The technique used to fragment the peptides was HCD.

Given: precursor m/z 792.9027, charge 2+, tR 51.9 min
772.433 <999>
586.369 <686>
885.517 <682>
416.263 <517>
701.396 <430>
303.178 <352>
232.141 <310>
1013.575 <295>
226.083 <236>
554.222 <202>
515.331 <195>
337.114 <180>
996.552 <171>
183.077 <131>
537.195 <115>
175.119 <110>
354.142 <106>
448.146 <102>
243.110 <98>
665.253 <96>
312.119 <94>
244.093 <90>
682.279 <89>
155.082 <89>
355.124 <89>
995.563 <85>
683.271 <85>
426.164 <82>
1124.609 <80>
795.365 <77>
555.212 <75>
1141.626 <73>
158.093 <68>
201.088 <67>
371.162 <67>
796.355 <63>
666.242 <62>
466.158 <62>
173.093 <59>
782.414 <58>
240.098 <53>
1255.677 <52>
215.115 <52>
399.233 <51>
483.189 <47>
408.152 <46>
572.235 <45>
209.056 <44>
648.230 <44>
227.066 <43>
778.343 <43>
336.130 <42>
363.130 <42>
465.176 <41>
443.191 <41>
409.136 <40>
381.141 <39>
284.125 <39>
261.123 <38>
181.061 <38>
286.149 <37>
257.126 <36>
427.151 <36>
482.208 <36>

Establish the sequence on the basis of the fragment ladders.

The precursor at m/z 792.9027 with charge 2+ has a neutral mass of 1583.791 Da.

y ladder, read from the C-terminal end, beginning with water plus a proton (19.018):
y1 175.119: +156.101 = R
y2 232.141: +57.022 = G
y3 303.178: +71.037 = A
y4 416.263: +113.085 = L/I
y5 515.331: +99.068 = V
y6 586.369: +71.038 = A
y7 701.396: +115.027 = D
y8 772.433: +71.037 = A
y9 885.517: +113.084 = L/I
y10 1013.575: +128.058 = Q
y11 1141.626: +128.051 = Q
y12 1255.677: +114.051 = N
Last y ion to MH+: 329.12 = a stretch that the mass alone does not identify

b ions, from the N-terminus, starting at a proton (1.007):
b2 201.088: +200.081 = possibly A + E (order not shown)
b ion 572.235: +371.147 = a stretch that the mass alone does not identify

The complement of y 1255.677 lies 129.04 from b 201.088: E

Sequence with mass gaps: [200.081]ENQQLADAVLAGR. Each L may be isoleucine.

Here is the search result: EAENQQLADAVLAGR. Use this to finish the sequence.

200.081: EA, 200.080 by calculation
The whole peptide comes to 1583.790 Da, against 1583.791 measured.

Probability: 0.99
Fragment annotation: [(158.093, "y1-NH3"), (173.093, "a2"), (175.119, "y1"), (183.077, "b2-H2O"), (201.088, "b2"), (215.115, "y2-NH3"), (226.083, "EN-H2O internal"), (232.141, "y2"), (243.110, "NQ internal"), (244.093, "EN internal"), (257.126, "QQ internal"), (286.149, "y3-NH3"), (303.178, "y3"), (312.119, "b3-H2O"), (399.233, "y4-NH3"), (416.263, "y4"), (426.164, "b4-H2O"), (427.151, "b4-NH3"), (443.191, "AENQ internal"), (515.331, "y5"), (554.222, "b5-H2O"), (572.235, "b5"), (586.369, "y6"), (682.279, "b6-H2O"), (683.271, "b6-NH3"), (701.396, "y7"), (772.433, "y8"), (795.365, "b7-H2O"), (796.355, "b7-NH3"), (885.517, "y9"), (995.563, "y10-H2O"), (996.552, "y10-NH3"), (1013.575, "y10"), (1124.609, "y11-NH3"), (1141.626, "y11"), (1255.677, "y12")]